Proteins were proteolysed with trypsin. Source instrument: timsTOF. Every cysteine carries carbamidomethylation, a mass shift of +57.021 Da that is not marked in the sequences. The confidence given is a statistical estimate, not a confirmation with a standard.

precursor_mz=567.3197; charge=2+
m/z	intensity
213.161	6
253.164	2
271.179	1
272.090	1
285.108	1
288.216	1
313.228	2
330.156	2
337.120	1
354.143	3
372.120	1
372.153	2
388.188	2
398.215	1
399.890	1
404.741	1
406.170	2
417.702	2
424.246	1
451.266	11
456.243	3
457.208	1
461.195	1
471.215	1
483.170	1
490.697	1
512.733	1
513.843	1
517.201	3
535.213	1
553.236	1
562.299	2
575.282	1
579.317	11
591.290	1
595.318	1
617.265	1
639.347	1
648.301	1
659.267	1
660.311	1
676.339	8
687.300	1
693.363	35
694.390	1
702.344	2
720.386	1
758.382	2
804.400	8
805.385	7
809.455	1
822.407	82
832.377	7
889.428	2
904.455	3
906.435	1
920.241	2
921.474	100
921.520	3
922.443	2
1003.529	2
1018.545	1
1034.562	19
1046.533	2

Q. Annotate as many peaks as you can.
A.
| m/z | ion |
|---|---|
| 213.161 | b2 |
| 271.179 | y2-NH3 |
| 372.153 | int(ENQ) |
| 406.170 | int(NQY) |
| 451.266 | y3 |
| 456.243 | int(LVEN) |
| 471.215 | int(VENQ) |
| 535.213 | int(ENQY) |
| 562.299 | y4-NH3 |
| 579.317 | y4 |
| 676.339 | y5-NH3 |
| 693.363 | y5 |
| 804.400 | y6-H2O |
| 805.385 | y6-NH3 |
| 822.407 | y6 |
| 904.455 | y7-NH3 |
| 921.474 | y7 |
| 1034.562 | y8 |

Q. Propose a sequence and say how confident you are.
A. VLVENQYLR [99%]

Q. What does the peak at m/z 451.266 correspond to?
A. The ion y3 gives the peak at m/z 451.266; it corresponds to the last 3 residues (YLR), charge 1+.

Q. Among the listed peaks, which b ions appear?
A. b2.

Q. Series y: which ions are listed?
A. y3, y4, y5, y6, y7 and y8.

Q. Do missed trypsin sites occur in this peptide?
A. Zero.